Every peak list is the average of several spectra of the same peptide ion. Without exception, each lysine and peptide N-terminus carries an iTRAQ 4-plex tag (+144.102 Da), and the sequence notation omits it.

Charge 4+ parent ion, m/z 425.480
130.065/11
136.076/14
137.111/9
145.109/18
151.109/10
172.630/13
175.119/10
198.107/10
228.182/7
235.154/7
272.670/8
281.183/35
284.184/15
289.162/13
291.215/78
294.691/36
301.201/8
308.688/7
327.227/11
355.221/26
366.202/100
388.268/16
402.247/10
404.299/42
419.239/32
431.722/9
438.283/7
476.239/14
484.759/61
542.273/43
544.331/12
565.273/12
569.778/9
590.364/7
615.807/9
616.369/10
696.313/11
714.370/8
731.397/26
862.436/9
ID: RAPFDMFENRK - high, 99%
Modifications: only the fixed ones
Calculated mass: 1697.8915 Da
Explained intensity: 65%
Stretches of unproven order: A2-P3, F7-E8, N9-R10
Fragment matches: [(145.109, "cleaved tag"), (151.109, "b_1^2"), (235.154, "b_3^2"), (272.670, "y_3-17^2"), (281.183, "y_3^2"), (291.215, "y_1"), (308.688, "b_4^2"), (355.221, "b_2-17"), (366.202, "b_5^2"), (419.239, "y_5^2"), (431.722, "b_6^2"), (484.759, "y_6^2"), (542.273, "y_7^2"), (544.331, "y_3-17"), (569.778, "b_8^2"), (615.807, "y_8^2"), (616.369, "b_4"), (714.370, "b_5-17"), (731.397, "b_5"), (862.436, "b_6")]

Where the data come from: The sample was taken from Plasmodium falciparum. MS/MS fragmentation: HCD.